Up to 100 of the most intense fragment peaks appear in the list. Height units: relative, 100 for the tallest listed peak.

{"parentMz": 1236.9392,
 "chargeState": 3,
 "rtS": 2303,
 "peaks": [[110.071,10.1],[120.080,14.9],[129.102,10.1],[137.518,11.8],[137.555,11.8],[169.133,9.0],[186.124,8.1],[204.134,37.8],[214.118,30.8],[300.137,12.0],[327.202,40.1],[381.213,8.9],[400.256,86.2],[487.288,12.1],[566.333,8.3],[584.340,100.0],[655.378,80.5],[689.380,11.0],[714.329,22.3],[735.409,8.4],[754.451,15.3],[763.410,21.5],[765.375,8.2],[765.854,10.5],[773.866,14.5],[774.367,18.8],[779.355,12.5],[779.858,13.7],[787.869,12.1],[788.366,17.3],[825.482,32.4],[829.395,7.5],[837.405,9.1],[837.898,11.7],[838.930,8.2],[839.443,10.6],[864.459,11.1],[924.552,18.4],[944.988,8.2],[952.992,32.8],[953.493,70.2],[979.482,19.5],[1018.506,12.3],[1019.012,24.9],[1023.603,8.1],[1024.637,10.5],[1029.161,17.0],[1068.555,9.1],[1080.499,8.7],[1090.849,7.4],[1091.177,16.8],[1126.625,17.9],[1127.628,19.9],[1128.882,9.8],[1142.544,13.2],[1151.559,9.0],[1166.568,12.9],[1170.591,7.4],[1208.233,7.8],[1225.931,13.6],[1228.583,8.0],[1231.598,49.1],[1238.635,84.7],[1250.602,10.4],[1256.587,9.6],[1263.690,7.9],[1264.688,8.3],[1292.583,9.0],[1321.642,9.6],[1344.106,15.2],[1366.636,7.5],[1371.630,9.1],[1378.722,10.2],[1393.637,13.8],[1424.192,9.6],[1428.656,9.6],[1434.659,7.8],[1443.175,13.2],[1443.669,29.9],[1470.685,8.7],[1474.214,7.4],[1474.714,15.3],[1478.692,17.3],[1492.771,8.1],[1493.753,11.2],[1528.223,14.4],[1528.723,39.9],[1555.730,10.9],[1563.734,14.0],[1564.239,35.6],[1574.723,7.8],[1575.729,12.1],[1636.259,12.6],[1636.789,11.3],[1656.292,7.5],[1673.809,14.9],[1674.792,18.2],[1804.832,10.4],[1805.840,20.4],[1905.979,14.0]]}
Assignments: y2+ +GK = 204.134, y4+ +PV = 400.256, y5+ +S = 487.288, y6+ +P = 584.340, y7+ +A = 655.378, y8+ +V = 754.451, y9+ +A = 825.482, y10+ +V = 924.552, y12+ +CV = 1126.625, y13+ +H = 1263.690, y15+ +DN = 1492.771, y19++ = 952.992, y20++ +M = 1018.506, b2+ +VN = 214.118, b3+ +L = 327.202, b7+ = 763.410, b8+ +T = 864.459, b9+ +D = 979.482, b10+ +Y = 1142.544, b11+ +N = 1256.587, b13++ +NG = 714.329, b14+ +F = 1574.723, b14++ = 787.869, b15+ +V = 1673.809, b15++ = 837.405, b16+ +M = 1804.832, y1-H2O+ = 129.102, y6-H2O+ = 566.333, b14-NH3++ = 779.355, a2+ = 186.124, a7+ = 735.409, internal-PMA = 300.137, internal-PSPV = 381.213, immonium H = 110.071, immonium F = 120.080, b14-NH3++ M+1 = 779.858, b14++ M+1 = 788.366, y19++ M+1 = 953.493, y20++ M+1 = 1019.012, y12+ M+1 = 1127.628, y13+ M+1 = 1264.688, b14+ M+1 = 1575.729, b16+ M+1 = 1805.840
Shortlist:
  VNLIGEHTDYNNGFVMPMALDNHCVVAVAPSPVGK 99%
Theoretical neutral mass: 3707.7898 Da
Matched intensity: 54%
Bond coverage: 22 of 34
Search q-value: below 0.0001
Source protein: Galactokinase (Amuc_0969, B2UQR6)
Residues: 35-69
Taxon: Akkermansia muciniphila

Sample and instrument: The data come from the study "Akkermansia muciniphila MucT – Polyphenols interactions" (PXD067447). organism=Akkermansia muciniphila ATCC BAA-835. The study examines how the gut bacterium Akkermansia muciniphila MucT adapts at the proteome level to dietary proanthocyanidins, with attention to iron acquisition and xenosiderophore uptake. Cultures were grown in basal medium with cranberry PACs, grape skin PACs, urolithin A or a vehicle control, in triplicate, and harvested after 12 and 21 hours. Recorded for this sample: strain: MucT (ATCC BAA-835); material: cells; medium: basal medium; treatment: vehicle control; time: 12 h. Digestion enzyme: trypsin. The instrument in this experiment was Orbitrap Exploris 480; ions were fragmented by HCD.